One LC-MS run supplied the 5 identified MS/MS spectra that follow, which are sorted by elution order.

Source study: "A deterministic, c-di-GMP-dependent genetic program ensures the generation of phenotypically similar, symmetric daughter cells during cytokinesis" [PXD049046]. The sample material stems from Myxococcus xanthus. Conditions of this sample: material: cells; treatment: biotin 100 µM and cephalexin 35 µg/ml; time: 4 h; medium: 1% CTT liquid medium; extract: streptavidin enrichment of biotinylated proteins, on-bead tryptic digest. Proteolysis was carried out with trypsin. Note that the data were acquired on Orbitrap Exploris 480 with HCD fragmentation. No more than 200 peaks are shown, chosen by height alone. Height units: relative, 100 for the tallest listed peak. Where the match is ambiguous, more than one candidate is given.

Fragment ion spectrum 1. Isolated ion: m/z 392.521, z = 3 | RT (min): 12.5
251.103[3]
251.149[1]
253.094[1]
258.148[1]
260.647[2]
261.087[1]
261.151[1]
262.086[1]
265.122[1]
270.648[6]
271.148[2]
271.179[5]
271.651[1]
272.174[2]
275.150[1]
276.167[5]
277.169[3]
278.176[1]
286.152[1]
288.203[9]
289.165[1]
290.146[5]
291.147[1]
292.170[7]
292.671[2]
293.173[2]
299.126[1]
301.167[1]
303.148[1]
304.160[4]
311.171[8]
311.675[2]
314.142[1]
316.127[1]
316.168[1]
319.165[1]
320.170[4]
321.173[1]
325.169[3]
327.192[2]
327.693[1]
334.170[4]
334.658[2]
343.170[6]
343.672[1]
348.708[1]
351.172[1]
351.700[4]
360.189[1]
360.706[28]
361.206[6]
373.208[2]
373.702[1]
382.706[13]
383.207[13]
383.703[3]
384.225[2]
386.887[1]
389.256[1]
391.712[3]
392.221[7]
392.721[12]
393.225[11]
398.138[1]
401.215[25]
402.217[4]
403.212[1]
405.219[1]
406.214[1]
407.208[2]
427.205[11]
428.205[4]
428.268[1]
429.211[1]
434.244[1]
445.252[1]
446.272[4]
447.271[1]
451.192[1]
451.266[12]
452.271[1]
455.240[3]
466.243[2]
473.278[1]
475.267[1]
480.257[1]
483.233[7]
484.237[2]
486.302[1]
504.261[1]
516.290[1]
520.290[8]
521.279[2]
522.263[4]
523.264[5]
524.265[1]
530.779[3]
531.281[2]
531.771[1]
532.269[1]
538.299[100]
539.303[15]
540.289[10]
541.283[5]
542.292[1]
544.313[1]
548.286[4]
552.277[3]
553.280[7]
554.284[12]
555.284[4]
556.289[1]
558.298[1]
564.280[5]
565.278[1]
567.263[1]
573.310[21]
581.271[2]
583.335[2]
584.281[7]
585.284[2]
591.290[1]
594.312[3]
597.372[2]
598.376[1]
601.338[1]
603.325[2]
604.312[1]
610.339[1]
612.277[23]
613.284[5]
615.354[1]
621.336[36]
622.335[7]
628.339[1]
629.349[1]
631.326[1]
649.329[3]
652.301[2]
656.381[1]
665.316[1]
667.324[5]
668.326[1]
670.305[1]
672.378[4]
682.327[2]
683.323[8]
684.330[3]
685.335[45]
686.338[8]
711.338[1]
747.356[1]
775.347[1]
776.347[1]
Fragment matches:
  304.160 y_2
  401.215 y_3
  564.280 y_4
  320.170 b_2
  483.233 b_3
  612.277 b_4
  775.347 b_5
  286.152 y_2-H2O
  383.207 y_3-H2O
  303.148 b_2-NH3
  455.240 a_3
  584.281 a_4
  321.173 b_2 13C
  402.217 y_3 13C
  484.237 b_3 13C
  565.278 y_4 13C
  585.284 a_4 13C
  613.284 b_4 13C
  776.347 b_5 13C
What it could be:
  RYYEYPER, probability 90%
Calculated mass: 1174.5407 Da

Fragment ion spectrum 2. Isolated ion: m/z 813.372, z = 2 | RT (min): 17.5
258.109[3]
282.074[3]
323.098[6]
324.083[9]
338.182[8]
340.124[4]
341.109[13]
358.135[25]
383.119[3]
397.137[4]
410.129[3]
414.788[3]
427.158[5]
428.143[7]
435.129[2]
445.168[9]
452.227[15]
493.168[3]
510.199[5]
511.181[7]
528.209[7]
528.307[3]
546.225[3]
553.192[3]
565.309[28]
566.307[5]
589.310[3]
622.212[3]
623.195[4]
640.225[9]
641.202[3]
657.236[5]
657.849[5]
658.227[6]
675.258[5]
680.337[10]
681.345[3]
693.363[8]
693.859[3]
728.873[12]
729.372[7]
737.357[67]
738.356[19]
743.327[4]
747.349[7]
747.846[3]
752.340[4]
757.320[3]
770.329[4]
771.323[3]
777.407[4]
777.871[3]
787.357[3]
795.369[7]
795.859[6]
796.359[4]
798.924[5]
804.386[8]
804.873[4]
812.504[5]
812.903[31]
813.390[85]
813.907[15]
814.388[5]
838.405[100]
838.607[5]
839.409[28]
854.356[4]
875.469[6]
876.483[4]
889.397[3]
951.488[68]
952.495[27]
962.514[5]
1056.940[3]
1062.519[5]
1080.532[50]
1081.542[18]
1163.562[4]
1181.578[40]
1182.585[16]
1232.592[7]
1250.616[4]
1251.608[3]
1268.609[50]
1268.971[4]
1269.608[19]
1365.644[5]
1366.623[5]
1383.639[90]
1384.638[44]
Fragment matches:
  338.182 y_2
  452.227 y_3
  565.309 y_4
  680.337 y_5
  737.357 y_6
  838.405 y_7
  951.488 y_8
  1080.532 y_9
  1181.578 y_10
  1268.609 y_11
  1383.639 y_12
  358.135 b_3
  445.168 b_4
  675.258 b_6
  889.397 b_8
  1062.519 y_9-H2O
  1163.562 y_10-H2O
  1366.623 y_12-NH3
  747.349 y_13-H2O 2+
  340.124 b_3-H2O
  341.109 b_3-NH3
  427.158 b_4-H2O
  428.143 b_4-NH3
  528.209 b_5-H2O
  658.227 b_6-NH3
  770.329 b_7-H2O
  681.345 y_5 13C
  738.356 y_6 13C
  747.846 y_13-H2O 2+ 13C
  839.409 y_7 13C
  952.495 y_8 13C
  1081.542 y_9 13C
  1182.585 y_10 13C
  1269.608 y_11 13C
  1384.638 y_12 13C
What it could be:
  NQDSTELTGDINYR, probability 99%
Calculated mass: 1624.7329 Da

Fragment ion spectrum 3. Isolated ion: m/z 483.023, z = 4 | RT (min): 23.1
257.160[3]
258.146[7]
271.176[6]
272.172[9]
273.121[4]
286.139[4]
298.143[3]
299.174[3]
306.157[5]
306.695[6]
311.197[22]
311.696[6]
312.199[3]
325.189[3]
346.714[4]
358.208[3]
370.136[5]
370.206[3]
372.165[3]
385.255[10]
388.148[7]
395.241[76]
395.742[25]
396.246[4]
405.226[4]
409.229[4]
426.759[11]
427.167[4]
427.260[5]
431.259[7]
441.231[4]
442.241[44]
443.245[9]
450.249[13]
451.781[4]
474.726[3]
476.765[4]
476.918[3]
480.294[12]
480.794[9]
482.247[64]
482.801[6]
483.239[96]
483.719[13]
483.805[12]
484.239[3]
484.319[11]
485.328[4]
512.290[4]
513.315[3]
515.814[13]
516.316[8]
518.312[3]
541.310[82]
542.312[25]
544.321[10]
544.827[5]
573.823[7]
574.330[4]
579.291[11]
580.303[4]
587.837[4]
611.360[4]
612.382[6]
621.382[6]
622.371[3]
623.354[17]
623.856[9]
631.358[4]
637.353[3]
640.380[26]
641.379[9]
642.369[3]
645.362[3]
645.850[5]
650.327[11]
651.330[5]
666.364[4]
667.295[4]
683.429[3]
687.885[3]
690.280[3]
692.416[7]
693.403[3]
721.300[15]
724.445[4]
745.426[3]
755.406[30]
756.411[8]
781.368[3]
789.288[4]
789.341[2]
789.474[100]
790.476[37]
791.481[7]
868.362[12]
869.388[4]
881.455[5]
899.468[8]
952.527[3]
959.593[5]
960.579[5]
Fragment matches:
  272.172 y_2
  385.255 y_3
  621.382 y_5
  311.197 y_5 2+
  692.416 y_6
  346.714 y_6 2+
  789.474 y_7
  395.241 y_7 2+
  451.781 y_8 2+
  959.593 y_9
  480.294 y_9 2+
  515.814 y_10 2+
  544.321 y_11 2+
  587.837 y_12 2+
  645.362 y_13 2+
  442.241 b_4
  541.310 b_5
  640.380 b_6
  755.406 b_7
  899.468 b_9
  622.371 b_6-H2O
  623.354 b_6-NH3
  881.455 b_9-H2O
  441.231 b_9-H2O 2+
  645.850 b_14-H2O 2+
  513.315 a_5
  612.382 a_6
  273.121 int SGAG
  299.174 int GAGI
  306.157 int PAH
  405.226 int PAHV
  518.312 int PAHVL
  311.696 y_5 2+ 13C
  312.199 y_5 2+ 13C2
  395.742 y_7 2+ 13C
  396.246 y_7 2+ 13C2
  443.245 b_4 13C
  480.794 y_9 2+ 13C
  516.316 y_10 2+ 13C
  542.312 b_5 13C
  544.827 y_11 2+ 13C
  641.379 b_6 13C
  756.411 b_7 13C
  790.476 y_7 13C
  791.481 y_7 13C2
What it could be:
  ARVDVVDSGAGIPAHVLPR, probability 99%
Calculated mass: 1928.0592 Da

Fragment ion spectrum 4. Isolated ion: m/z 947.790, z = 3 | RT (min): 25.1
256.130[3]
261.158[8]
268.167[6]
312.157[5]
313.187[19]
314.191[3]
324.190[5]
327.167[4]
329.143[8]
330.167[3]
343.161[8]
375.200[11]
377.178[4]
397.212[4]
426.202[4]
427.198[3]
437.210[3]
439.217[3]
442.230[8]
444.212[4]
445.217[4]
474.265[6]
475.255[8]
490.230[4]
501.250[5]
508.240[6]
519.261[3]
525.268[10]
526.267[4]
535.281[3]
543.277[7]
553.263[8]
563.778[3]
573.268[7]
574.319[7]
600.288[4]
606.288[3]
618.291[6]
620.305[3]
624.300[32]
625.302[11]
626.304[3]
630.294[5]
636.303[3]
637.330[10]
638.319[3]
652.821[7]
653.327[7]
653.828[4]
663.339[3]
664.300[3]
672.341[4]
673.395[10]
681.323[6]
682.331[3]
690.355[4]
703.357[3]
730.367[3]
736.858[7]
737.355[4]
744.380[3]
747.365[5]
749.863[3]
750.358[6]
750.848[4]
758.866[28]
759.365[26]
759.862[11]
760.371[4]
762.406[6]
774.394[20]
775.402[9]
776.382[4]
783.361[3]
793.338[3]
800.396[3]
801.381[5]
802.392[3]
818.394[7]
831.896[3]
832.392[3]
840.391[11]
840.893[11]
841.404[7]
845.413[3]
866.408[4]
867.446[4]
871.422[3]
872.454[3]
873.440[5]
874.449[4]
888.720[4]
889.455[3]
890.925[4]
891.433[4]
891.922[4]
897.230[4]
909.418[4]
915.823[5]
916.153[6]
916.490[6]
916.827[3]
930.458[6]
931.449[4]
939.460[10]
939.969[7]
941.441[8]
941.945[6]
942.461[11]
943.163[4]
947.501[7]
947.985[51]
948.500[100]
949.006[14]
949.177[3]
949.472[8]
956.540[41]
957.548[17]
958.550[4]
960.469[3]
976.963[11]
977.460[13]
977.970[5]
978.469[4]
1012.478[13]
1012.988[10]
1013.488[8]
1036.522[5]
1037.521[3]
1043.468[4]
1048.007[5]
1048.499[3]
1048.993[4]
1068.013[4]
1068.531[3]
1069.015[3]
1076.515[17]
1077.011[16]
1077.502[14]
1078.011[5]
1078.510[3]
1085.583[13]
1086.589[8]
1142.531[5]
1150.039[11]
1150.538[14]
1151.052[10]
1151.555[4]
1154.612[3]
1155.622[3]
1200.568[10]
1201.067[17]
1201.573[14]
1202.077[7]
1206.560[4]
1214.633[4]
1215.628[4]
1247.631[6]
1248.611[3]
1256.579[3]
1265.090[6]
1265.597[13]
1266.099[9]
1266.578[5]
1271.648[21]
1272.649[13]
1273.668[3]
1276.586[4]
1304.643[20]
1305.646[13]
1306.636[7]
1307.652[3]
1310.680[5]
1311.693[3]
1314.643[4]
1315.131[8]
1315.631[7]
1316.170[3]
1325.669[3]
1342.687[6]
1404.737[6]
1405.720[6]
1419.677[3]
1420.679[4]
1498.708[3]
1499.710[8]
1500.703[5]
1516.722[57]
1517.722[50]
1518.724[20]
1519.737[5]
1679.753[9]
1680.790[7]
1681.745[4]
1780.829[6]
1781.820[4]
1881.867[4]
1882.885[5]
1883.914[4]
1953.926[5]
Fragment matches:
  261.158 y_2
  375.200 y_3
  474.265 y_4
  637.330 y_5
  774.394 y_6
  1036.522 y_8
  1247.631 y_10
  624.300 y_10 2+
  1304.643 y_11
  652.821 y_11 2+
  1419.677 y_12
  1516.722 y_13
  758.866 y_13 2+
  1679.753 y_14
  840.391 y_14 2+
  1780.829 y_15
  890.925 y_15 2+
  1881.867 y_16
  941.441 y_16 2+
  976.963 y_17 2+
  1012.478 y_18 2+
  1048.007 y_19 2+
  1076.515 y_20 2+
  1150.039 y_21 2+
  1200.568 y_22 2+
  1265.090 y_23 2+
  1314.643 y_24 2+
  313.187 b_3
  442.230 b_4
  543.277 b_5
  690.355 b_6
  747.365 b_7
  818.394 b_8
  889.455 b_9
  960.469 b_10
  620.305 y_5-NH3
  1498.708 y_13-H2O
  1499.710 y_13-NH3
  749.863 y_13-H2O 2+
  750.358 y_13-NH3 2+
  831.896 y_14-NH3 2+
  1068.013 y_20-NH3 2+
  1256.579 y_23-NH3 2+
  525.268 b_5-H2O
  672.341 b_6-H2O
  800.396 b_8-H2O
  801.381 b_8-NH3
  871.422 b_9-H2O
  942.461 b_10-H2O
  312.157 int VET-H2O
  330.167 int VET
  343.161 int NVE
  444.212 int NVET
  314.191 b_3 13C
  526.267 b_5-H2O 13C
  653.327 y_11 2+ 13C
  653.828 y_11 2+ 13C2
  759.365 y_13 2+ 13C
  759.862 y_13 2+ 13C2
  760.371 y_13 2+ 13C3
  775.402 y_6 13C
  832.392 y_14-NH3 2+ 13C
  840.893 y_14 2+ 13C
  891.433 y_15 2+ 13C
  941.945 y_16 2+ 13C
  977.460 y_17 2+ 13C
  977.970 y_17 2+ 13C2
  978.469 y_17 2+ 13C3
  1012.988 y_18 2+ 13C
  1013.488 y_18 2+ 13C2
  1037.521 y_8 13C
  1077.011 y_20 2+ 13C
  1150.538 y_21 2+ 13C
  1201.067 y_22 2+ 13C
  1201.573 y_22 2+ 13C2
  1202.077 y_22 2+ 13C3
  1265.597 y_23 2+ 13C
  1266.099 y_23 2+ 13C2
  1305.646 y_11 13C
  1420.679 y_12 13C
  1500.703 y_13-NH3 13C
  1517.722 y_13 13C
  1518.724 y_13 13C2
  1519.737 y_13 13C3
  1781.820 y_15 13C
  1882.885 y_16 13C
What it could be:
  VNVETFGAAATTYPDGPNYVHYVNNK, probability 99%
Calculated mass: 2840.3406 Da

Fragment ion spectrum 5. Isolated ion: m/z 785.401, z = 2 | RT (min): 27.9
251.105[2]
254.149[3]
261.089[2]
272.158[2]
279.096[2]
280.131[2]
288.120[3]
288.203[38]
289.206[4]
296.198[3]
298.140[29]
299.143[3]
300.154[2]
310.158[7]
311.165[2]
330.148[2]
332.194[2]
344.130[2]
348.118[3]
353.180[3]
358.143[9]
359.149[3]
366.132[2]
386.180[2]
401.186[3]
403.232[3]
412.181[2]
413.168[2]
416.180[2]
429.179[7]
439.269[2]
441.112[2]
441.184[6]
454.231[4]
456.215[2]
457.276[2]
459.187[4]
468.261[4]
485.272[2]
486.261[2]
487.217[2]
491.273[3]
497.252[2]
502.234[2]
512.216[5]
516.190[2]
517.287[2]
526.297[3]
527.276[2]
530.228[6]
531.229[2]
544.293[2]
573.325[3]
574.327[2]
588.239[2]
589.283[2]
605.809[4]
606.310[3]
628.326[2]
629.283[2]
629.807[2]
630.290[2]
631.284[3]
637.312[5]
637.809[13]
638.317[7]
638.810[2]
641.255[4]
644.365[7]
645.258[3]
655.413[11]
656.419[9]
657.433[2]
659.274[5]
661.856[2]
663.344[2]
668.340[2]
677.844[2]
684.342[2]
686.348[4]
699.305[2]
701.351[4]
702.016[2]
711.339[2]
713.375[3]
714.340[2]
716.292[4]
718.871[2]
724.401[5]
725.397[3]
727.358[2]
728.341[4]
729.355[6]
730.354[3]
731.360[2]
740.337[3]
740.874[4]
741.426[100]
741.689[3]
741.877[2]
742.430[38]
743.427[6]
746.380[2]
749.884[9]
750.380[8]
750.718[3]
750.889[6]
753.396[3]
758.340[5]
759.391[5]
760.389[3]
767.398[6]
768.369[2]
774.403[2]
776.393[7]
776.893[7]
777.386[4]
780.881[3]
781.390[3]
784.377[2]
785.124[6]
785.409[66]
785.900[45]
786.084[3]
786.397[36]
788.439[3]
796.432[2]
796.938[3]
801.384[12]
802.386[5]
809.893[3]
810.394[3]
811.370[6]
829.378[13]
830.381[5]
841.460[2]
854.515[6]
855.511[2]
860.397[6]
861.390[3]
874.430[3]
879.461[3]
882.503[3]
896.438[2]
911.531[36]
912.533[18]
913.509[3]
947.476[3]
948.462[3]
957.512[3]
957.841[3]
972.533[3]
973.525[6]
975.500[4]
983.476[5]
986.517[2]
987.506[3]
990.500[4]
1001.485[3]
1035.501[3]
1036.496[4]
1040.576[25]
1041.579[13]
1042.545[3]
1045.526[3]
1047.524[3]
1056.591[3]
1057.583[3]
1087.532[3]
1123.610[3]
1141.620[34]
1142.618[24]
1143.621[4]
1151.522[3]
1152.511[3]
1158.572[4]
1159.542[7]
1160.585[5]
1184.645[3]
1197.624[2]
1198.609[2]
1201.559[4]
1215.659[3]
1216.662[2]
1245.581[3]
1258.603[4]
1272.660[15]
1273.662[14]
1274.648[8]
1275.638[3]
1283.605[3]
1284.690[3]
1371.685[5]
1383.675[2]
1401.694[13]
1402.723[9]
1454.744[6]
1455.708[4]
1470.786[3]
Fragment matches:
  288.203 y_2
  403.232 y_3
  644.365 y_6
  741.426 y_7
  854.515 y_8
  911.531 y_9
  1040.576 y_10
  1141.620 y_11
  1272.660 y_12
  1401.694 y_13
  701.351 y_13 2+
  749.884 y_14 2+
  298.140 b_3
  429.179 b_4
  530.228 b_5
  659.274 b_6
  716.292 b_7
  829.378 b_8
  724.401 y_7-NH3
  1123.610 y_11-H2O
  628.326 y_12-NH3 2+
  1383.675 y_13-H2O
  740.874 y_14-H2O 2+
  280.131 b_3-H2O
  512.216 b_5-H2O
  641.255 b_6-H2O
  811.370 b_8-H2O
  401.186 a_4
  502.234 a_5
  801.384 a_8
  776.393 parent-H2O 2+
  261.089 int EM
  288.120 int TEG
  300.154 int EGL
  358.143 int PEM
  454.231 int PGALD
  459.187 int PEMT
  645.258 int PEMTEG
  289.206 y_2 13C
  299.143 b_3 13C
  359.149 int PEM 13C
  531.229 b_5 13C
  742.430 y_7 13C
  743.427 y_7 13C2
  750.380 y_14 2+ 13C
  776.893 parent-H2O 2+ 13C
  802.386 a_8 13C
  830.381 b_8 13C
  855.511 y_8 13C
  912.533 y_9 13C
  1041.579 y_10 13C
  1142.618 y_11 13C
  1143.621 y_11 13C2
  1273.662 y_12 13C
What it could be:
  APEMTEGLPGALDLR, probability 99%
Calculated mass: 1568.7868 Da
From protein: Lipoxygenase family protein (MXAN_1744, Q1DBH9)
Location: 145-159